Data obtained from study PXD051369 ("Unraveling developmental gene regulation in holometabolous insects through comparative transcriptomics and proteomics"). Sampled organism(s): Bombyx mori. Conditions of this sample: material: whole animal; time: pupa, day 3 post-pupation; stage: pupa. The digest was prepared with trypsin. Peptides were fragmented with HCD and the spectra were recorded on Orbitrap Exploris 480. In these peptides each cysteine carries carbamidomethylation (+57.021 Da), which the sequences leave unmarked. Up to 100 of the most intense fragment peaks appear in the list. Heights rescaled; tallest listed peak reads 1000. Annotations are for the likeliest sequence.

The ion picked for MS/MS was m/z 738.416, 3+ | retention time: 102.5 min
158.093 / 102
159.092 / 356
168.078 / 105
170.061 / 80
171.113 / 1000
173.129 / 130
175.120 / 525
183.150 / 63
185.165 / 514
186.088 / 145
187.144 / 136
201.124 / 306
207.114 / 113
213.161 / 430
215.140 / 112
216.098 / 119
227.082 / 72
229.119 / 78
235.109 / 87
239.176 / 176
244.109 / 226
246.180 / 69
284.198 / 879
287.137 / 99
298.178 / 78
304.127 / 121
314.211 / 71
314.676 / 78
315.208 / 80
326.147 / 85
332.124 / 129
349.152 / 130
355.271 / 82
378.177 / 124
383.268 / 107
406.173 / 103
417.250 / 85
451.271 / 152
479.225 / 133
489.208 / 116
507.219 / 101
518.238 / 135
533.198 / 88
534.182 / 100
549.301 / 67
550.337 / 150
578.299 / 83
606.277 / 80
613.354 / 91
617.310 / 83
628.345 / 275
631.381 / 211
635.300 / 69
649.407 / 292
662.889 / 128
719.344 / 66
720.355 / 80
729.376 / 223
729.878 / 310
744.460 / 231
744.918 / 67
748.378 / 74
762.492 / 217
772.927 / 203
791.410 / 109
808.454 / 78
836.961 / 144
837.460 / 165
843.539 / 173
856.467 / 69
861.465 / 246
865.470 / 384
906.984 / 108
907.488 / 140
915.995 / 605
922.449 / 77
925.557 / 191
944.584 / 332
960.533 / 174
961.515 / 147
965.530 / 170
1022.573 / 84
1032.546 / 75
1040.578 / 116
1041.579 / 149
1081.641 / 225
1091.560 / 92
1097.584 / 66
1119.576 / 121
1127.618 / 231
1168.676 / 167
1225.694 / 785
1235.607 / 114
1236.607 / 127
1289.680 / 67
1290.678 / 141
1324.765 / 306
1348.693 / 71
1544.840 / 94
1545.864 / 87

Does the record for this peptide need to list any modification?
No, none to report.

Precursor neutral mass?
Computed: 2212.226 Da. Method: (m/z − 1.00728) × 3.

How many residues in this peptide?
22 residues.

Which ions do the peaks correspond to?
175.120 [y1+ +R] | 417.250 [y3+ +LE] | 631.381 [y5+ +TL] | 744.460 [y6+ +I] | 843.539 [y7+ +V] | 944.584 [y8+ +T] | 1081.641 [y9+ +H] | 1168.676 [y10+ +S] | 1225.694 [y11+ +G] | 613.354 [y11++] | 1324.765 [y12+ +V] | 662.889 [y12++] | 1544.840 [y14+ +GY] | 772.927 [y14++] | 808.454 [y15++ +A] | 836.961 [y16++ +G] | 865.470 [y17++ +G] | 915.995 [y18++ +T] | 965.530 [y19++ +V] | 171.113 [b2+ +AV] | 284.198 [b3+ +L] | 383.268 [b4+ +V] | 158.093 [y1-NH3+] | 287.137 [y2-NH3+] | 856.467 [y17-H2O++] | 906.984 [y18-H2O++] | 907.488 [y18-NH3++] | 355.271 [a4+] | 173.129 [VT-CO internal] | 185.165 [VL-CO internal] | 186.088 [GGA internal] | 187.144 [IT-CO internal] | 201.124 [VT internal] | 213.161 [VL internal] | 215.140 [IT internal] | 216.098 [TGG internal] | 314.211 [LVT internal] | 326.147 [SHT internal] | 349.152 [GAGY internal] | 451.271 [HTVI internal] | 837.460 [y16++ isotope]

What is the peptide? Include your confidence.
AVLVTGGAGYVGSHTVITLLER, probability 0.99